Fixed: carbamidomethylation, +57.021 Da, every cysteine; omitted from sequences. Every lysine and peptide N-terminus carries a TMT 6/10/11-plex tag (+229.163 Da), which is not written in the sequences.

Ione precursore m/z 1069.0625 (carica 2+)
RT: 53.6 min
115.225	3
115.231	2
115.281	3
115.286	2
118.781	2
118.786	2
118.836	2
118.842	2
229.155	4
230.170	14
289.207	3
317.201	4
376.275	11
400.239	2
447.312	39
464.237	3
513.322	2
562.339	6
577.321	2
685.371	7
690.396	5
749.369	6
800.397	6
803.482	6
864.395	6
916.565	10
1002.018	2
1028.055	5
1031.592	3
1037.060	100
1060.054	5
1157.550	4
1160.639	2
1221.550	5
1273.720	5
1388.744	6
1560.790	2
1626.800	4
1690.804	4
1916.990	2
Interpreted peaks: intact tag = 230.170, a1+ = 289.207, b1+ = 317.201, y1+ = 376.275, b2-CH4SO+ = 400.239, y2+ = 447.312, b2+ = 464.237, b3-CH4SO+ = 513.322, y3+ = 562.339, b3+ = 577.321, b5-CH4SO+ = 685.371, y4+ = 690.396, b5+ = 749.369, b6-CH4SO+ = 800.397, y5+ = 803.482, b6+ = 864.395, y6+ = 916.565, y7+ = 1031.592, parent-CH4SO++ = 1037.060, parent-H2O++ = 1060.054, b9-CH4SO+ = 1157.550, y8+ = 1160.639, b9+ = 1221.550, y9+ = 1273.720, y10+ = 1388.744, y12+ = 1560.790, b13-CH4SO+ = 1626.800, b13+ = 1690.804
Proposed peptides:
1) SM[+15.9949]LGDDIEDILQDAK (0.99)
Mods: oxidation on M2; Molecular formula: C85[13C]8H155N19[15N]2O33S; Error: +3.7 ppm; Backbone bonds with an ion: 13 of 14; Source protein: Chemotaxis protein CheX (DQK91_15550, A0A6P1ZDF9); Species: Oceanidesulfovibrio marinus; Measured neutral mass: 2136.110 Da

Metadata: This one is from Oceanidesulfovibrio marinus. Digested with trypsin. Note that the data were acquired on Q Exactive Plus with HCD fragmentation.